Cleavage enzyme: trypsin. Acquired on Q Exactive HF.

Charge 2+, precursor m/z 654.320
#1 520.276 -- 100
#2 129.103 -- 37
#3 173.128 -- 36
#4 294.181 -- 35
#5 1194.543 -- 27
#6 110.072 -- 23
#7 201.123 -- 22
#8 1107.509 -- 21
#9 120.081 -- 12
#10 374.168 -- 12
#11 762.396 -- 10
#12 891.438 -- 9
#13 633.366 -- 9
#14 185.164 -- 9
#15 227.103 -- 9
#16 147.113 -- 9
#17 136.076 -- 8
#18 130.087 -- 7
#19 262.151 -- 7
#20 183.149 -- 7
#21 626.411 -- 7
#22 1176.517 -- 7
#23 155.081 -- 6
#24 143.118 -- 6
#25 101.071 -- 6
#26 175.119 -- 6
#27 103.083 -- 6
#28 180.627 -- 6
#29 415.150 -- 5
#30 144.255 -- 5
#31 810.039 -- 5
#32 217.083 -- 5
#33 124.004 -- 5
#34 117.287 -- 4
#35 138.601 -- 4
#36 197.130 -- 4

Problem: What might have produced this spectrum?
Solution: ISDTEELPEFK
P(correct): 0.99
Could also be: -

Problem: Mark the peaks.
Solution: 147.11 = y1, 294.18 = y2, 520.28 = y4, 633.37 = y5, 762.40 = y6, 891.44 = y7, 1107.51 = y9, 1194.54 = y10, 201.12 = b2, 129.10 = y1-H2O, 130.09 = y1-NH3, 173.13 = a2, 217.08 = internal DT, 227.10 = internal PE, 374.17 = internal PEF, 120.08 = imm F

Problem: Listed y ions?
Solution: y1, y2, y4, y5, y6, y7, y9 and y10.

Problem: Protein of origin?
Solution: Phosphorylase b kinase regulatory subunit beta (PHKB, Q93100), residues 673 to 683.